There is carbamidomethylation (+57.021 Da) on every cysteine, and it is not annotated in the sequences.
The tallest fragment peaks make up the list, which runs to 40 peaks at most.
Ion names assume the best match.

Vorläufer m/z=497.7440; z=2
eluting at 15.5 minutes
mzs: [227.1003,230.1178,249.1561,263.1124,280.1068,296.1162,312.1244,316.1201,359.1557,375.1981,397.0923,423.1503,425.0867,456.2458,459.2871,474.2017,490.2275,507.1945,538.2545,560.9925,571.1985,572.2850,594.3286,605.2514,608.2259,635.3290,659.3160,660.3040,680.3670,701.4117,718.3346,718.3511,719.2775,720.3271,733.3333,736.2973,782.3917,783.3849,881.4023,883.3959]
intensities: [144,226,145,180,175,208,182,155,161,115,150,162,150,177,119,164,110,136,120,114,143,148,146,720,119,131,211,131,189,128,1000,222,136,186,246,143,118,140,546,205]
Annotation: 375.1981 (y3 +NNK); 490.2275 (y4 +D); 605.2514 (y5 +D); 718.3346 (y6 +I); 881.4023 (y7 +Y); 249.1561 (a2)
Best hit: IYIDDNNK
Confidence in the match: 0.99
Molecular formula: C43H67N11O16
Mass error: -3.3 ppm
Intensity explained: 33%
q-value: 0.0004
Protein's organism: Homo sapiens
Observed mass: 993.473 Da

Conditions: The biological material was derived from Homo sapiens. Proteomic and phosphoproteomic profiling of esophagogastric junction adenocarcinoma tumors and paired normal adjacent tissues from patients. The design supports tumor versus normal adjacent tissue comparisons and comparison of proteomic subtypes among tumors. Experimental condition: material: esophagogastric junction tissue. Cleavage enzyme: trypsin. MS instrument: autoflex.